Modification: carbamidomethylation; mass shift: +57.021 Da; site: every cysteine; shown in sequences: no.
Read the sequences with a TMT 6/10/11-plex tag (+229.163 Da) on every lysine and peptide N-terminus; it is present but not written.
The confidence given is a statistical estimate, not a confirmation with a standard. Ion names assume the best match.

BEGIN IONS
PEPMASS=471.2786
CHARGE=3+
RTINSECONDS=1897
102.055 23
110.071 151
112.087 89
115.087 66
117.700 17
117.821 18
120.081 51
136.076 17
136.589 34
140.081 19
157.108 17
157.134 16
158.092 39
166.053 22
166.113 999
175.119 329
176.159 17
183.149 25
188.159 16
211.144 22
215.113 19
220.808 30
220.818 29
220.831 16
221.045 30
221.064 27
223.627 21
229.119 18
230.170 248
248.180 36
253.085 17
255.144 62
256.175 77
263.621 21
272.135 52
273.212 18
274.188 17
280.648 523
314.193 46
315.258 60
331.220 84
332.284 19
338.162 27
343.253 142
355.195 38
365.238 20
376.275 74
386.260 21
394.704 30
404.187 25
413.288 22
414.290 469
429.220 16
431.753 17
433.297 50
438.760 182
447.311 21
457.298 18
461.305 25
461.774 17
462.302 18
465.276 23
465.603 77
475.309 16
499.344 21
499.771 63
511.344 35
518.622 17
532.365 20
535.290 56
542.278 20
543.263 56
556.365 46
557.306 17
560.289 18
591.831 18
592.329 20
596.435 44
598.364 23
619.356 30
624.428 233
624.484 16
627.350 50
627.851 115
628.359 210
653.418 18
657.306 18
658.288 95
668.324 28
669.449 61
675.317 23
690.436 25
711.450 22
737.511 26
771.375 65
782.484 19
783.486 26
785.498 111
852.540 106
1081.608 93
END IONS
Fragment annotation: immonium R-NH3 at 112.09, y1-H2O at 157.11, y1-NH3 at 158.09, y2++ at 166.11, y1 at 175.12, int(PL-CO) at 183.15, int(PL) at 211.14, y3-NH3++ at 215.11, y3++ at 223.63, int(LD) at 229.12, cleaved tag at 230.17, y4-NH3++ at 272.14, y4++ at 280.65, y2-NH3 at 314.19, a1 at 315.26, y2 at 331.22, y5++ at 338.16, b1 at 343.25, y6++ at 394.70, b2 at 414.29, y3-NH3 at 429.22, p-H2O+++ at 465.28, p-NH3+++ at 465.60, y8++ at 499.77, b3 at 511.34, y9++ at 535.29, y4-H2O at 542.28, y4-NH3 at 543.26, y4 at 560.29, a4 at 596.44, b9++ at 619.36, b4 at 624.43, y5-H2O at 657.31, y5-NH3 at 658.29, int(PLLDND) at 668.32, y5 at 675.32, b5 at 737.51, y6-NH3 at 771.38, b6 at 852.54, b8 at 1081.61
Top hit: LAPLLDNDRR
Confidence: 99%
Calculated mass: 1410.8146 Da | Precursor error: -0.4 ppm | Intensity explained: 66% | Protein's organism: Oceanidesulfovibrio marinus | Observed mass: 1410.814 Da

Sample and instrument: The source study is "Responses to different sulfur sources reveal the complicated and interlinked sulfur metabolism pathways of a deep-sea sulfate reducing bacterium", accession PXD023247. Organism of origin: Oceanidesulfovibrio marinus. Recorded for this sample: run type: fraction series; strain: CS1; material: cells. Proteolysis was carried out with trypsin. The instrument was Q Exactive Plus, and the fragmentation method was HCD.